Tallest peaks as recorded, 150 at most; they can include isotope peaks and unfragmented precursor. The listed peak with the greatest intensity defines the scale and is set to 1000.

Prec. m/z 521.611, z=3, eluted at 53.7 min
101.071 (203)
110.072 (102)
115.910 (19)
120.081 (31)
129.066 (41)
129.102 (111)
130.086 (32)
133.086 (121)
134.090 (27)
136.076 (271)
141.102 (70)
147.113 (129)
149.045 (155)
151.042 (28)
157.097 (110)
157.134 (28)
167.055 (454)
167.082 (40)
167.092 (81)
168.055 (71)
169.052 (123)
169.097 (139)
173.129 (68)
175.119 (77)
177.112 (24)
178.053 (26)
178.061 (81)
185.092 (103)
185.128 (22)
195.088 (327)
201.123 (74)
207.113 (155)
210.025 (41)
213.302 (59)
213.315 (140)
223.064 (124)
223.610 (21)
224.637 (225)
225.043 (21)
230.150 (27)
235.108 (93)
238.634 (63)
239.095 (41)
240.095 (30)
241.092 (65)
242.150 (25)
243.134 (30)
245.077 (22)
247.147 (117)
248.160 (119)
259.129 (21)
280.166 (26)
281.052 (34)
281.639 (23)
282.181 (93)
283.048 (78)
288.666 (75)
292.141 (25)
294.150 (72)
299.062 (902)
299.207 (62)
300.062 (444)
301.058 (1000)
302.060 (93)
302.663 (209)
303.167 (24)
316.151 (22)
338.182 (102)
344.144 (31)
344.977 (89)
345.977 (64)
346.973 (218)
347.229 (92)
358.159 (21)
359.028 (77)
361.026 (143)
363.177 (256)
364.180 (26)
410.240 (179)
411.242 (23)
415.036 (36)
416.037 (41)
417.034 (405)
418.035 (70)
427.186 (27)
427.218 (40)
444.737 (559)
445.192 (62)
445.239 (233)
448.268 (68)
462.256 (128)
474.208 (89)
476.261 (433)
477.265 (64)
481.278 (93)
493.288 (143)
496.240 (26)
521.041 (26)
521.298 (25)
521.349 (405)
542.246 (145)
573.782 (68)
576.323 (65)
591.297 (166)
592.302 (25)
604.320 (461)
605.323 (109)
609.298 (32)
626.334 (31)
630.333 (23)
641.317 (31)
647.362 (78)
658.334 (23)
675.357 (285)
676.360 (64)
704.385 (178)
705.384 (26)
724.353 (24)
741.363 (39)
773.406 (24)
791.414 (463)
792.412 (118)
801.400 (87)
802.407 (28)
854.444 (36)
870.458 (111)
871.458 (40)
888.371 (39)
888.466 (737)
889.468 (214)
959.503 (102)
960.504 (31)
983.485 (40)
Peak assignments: 147.113 -> y1+ +K, 248.160 -> y2+ +T, 347.229 -> y3+ +V, 462.256 -> y4+ +D, 591.297 -> y5+ +E, 704.385 -> y6+ +L, 791.414 -> y7+ +S, 888.466 -> y8+ +P, 444.737 -> y8++, 959.503 -> y9+ +A, 195.088 -> b2+ +GH, 292.141 -> b3+ +P, 363.177 -> b4+ +A, 476.261 -> b5+ +L, 238.634 -> b5++, 604.320 -> b6+ +Q, 302.663 -> b6++, 675.357 -> b7+ +A, 338.182 -> b7++, 658.334 -> b13++, 129.102 -> y1-H2O+, 130.086 -> y1-NH3+, 230.150 -> y2-H2O+, 773.406 -> y7-H2O+, 870.458 -> y8-H2O+, 294.150 -> b6-NH3++, 167.092 -> a2+, 448.268 -> a5+, 576.323 -> a6+, 647.362 -> a7+, 282.181 -> internal PAL, 316.151 -> internal DVT, 344.144 -> internal EDV, 358.159 -> internal LED, 410.240 -> internal PALQ, 427.218 -> internal PSLE, 445.192 -> internal SLED, 481.278 -> internal PALQA, 542.246 -> internal PSLED, 641.317 -> internal PSLEDV, 101.071 -> imm(Q), 110.072 -> imm(H), 303.167 -> b6++ 13C, 364.180 -> b4+ 13C, 411.242 -> internal PALQ 13C, 445.239 -> y8++ 13C, 477.265 -> b5+ 13C, 592.302 -> y5+ 13C, 605.323 -> b6+ 13C, 676.360 -> b7+ 13C, 705.384 -> y6+ 13C, 792.412 -> y7+ 13C, 871.458 -> y8-H2O+ 13C, 889.468 -> y8+ 13C, 960.504 -> y9+ 13C
Assignment: GHPALQAPSLEDVTK
Confidence: 99%
Modified residues: none
Molecular formula: C68H111N19O23
Calculated monoisotopic mass: 1561.8100 Da
Intensity explained: 47%
Cleavages seen: 13 of 14
From protein: Rho guanine nucleotide exchange factor 17 (Arhgef17, Q80U35)
Protein positions: 986-1000
Protein's organism: Mus musculus
Stretches of unproven order: G1-H2

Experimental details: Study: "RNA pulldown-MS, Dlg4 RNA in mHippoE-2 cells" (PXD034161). Source species: Mus musculus. Sample details: strain: mHippoE-2; material: hippocampal cell line lysate; extract: RNA pulldown, streptavidin-agarose, biotin elution. Protein digestion was performed with trypsin. The mass spectrometer was Q Exactive HF.